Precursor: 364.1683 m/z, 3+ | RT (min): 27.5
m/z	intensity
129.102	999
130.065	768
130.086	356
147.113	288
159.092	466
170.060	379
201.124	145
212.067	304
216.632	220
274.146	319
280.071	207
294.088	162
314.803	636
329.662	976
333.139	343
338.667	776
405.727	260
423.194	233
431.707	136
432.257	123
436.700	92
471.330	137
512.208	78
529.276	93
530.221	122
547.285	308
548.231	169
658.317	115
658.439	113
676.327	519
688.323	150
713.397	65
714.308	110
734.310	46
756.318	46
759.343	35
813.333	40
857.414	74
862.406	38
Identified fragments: 129.10 y1-H2O, 329.66 y5-H2O^2+, 338.67 y5^2+, 676.33 y5, 159.09 Imm-W, 130.09 y1-NH3, 274.15 y4^2+, 547.29 y4, 212.07 b2-NH3, 147.11 y1, 423.19 y6-NH3^2+, 216.63 y3^2+, 431.71 y6^2+, 432.26 y3, 530.22 int EDRE, 658.32 y5-H2O, 529.28 y4-H2O, 862.41 y6
Best candidate: NNWEDREK (secure)
Modified residues: none | Elemental formula: C45H67N15O17 | Precursor mass error: -0.8 ppm | Share of listed intensity explained: 61% | Backbone bonds with an ion: 5 of 7 | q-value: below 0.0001 | Species: Homo sapiens | Observed mass: 1089.483 Da | Residues the ladder does not order: R6-E7

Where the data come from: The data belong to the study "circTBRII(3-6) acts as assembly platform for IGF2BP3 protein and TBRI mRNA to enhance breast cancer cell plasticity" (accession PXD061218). The sample was taken from Homo sapiens. The sample: strain: MDA-MB-231; material: cell lysate; extract: RNA pull-down with biotinylated antisense probe, on-bead tryptic digest. The peptides come from proteins digested with trypsin. Instrument: Orbitrap Exploris 480 (fragmentation by HCD).